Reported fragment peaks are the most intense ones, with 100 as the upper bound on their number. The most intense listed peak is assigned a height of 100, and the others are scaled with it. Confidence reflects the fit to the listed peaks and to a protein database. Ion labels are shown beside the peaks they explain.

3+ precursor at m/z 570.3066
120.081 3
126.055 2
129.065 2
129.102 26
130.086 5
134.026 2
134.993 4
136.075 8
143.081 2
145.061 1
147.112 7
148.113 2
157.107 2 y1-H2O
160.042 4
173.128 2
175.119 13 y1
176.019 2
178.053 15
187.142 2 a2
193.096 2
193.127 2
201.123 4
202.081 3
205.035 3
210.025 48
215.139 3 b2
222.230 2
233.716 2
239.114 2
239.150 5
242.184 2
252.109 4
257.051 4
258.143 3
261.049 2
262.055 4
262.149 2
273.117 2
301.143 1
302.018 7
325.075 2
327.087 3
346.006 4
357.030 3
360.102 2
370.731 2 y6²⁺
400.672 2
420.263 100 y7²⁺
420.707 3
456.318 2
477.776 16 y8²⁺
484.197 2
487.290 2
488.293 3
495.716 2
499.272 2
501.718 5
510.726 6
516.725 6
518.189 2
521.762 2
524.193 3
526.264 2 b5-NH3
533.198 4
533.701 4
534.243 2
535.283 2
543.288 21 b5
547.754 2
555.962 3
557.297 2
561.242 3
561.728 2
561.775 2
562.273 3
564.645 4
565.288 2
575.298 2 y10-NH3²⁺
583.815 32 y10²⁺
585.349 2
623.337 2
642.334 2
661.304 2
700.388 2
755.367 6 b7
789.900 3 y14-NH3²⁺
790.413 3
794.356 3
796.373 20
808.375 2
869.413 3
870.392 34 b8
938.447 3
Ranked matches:
* LTGRDPN[Deamidated]DVRPIQAR - 99%
Mods: deamidation on N7
Molecular formula: C71H121N25O24
Theoretical neutral mass: 1707.9016 Da
Precursor error: -2.1 ppm
Cleavages seen: 6 of 14
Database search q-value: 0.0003
Measured neutral mass: 1707.898 Da
Residues the ladder does not order: L1-T2, G3-D5, P6-N7, R10-A14

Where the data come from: The study covers Homo sapiens and Mus musculus. Protein cleavage by trypsin. Measurements were performed with Q Exactive as the instrument.